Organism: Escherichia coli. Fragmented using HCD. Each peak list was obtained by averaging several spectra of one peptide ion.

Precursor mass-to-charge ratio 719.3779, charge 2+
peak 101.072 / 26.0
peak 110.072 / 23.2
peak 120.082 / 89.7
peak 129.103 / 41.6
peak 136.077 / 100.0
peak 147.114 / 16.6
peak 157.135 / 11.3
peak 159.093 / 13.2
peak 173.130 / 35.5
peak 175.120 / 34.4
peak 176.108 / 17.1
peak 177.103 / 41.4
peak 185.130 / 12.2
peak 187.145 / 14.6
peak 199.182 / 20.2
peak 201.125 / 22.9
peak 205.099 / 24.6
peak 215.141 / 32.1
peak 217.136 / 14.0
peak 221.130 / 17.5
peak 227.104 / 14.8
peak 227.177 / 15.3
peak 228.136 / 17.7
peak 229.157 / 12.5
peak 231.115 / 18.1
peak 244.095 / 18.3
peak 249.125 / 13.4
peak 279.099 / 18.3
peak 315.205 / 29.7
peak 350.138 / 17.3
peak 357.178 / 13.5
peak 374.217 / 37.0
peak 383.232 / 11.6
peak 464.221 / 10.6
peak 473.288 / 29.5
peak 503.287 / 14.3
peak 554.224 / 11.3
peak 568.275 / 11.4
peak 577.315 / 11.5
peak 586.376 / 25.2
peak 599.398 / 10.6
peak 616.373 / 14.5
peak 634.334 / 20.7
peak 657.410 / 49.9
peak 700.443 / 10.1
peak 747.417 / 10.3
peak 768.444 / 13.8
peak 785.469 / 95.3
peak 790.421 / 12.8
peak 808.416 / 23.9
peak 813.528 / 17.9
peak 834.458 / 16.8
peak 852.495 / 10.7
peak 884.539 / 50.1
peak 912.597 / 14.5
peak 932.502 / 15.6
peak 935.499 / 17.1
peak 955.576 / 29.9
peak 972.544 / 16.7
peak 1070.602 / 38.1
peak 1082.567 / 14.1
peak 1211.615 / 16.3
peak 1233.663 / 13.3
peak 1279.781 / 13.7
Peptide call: GFYDAVQALVAQR (confident, 99%)
Molecular formula: C65H100N18O19
Matched intensity: 52%
Stretches of unproven order: G1-F2, A11-Q12
Fragment annotation:
m/z 175.12: y1 +R
m/z 374.22: y3 +AQ
m/z 473.29: y4 +V
m/z 586.38: y5 +L
m/z 657.41: y6 +A
m/z 785.47: y7 +Q
m/z 884.54: y8 +V
m/z 955.58: y9 +A
m/z 1070.60: y10 +D
m/z 1233.66: y11 +Y
m/z 205.10: b2 +GF
m/z 554.22: b5 +YDA
m/z 768.44: y7-NH3
m/z 177.10: a2
m/z 157.14: AL-CO internal
m/z 185.13: AL internal
m/z 228.14: VQ internal
m/z 279.10: YD internal
m/z 350.14: YDA internal
m/z 101.07: imm Q
m/z 120.08: imm F
m/z 136.08: imm Y